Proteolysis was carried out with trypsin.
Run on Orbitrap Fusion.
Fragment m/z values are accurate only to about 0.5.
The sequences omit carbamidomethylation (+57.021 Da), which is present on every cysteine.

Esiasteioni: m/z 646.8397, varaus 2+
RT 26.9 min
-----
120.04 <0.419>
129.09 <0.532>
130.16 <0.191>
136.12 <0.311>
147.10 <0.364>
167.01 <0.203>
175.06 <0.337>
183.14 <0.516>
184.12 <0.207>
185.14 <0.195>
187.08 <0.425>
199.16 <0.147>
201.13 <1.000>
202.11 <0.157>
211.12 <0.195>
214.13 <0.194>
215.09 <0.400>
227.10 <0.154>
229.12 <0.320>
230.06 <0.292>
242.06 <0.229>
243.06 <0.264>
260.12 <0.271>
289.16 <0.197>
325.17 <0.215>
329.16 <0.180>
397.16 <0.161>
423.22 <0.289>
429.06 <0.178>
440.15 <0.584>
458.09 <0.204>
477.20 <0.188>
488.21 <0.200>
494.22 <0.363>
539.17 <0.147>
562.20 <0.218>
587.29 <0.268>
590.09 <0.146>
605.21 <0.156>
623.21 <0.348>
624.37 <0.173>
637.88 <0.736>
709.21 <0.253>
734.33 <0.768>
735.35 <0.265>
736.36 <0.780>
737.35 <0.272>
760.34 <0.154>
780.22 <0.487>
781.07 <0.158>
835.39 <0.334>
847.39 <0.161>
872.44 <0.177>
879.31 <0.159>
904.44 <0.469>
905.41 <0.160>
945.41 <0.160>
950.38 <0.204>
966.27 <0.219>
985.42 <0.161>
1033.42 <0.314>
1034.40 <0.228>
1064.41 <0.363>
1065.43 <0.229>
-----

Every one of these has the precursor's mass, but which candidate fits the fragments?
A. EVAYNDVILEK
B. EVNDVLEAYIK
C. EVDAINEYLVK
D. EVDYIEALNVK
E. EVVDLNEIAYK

Pick B, EVNDVLEAYIK.

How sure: confident
Ion assignments: 201.13 (a2), 736.36 (y6), 637.88 (precursor-H2O²⁺), 440.15 (b4-H2O), 129.09 (y1-H2O), 147.10 (y1), 494.22 (y4), 1064.41 (y9), 623.21 (y5), 835.39 (y7), 229.12 (b2), 1033.42 (b9), 136.12 (imm(Y)), 423.22 (y3), 737.35 (y6 isotope), 260.12 (y2), 243.06 (y2-NH3), 1065.43 (y9 isotope), 242.06 (y2-H2O), 1034.40 (b9 isotope), 325.17 (b3-H2O), 950.38 (y8), 458.09 (b4), 211.12 (b2-H2O), 477.20 (y4-NH3), 624.37 (y5 isotope), 539.17 (b5-H2O)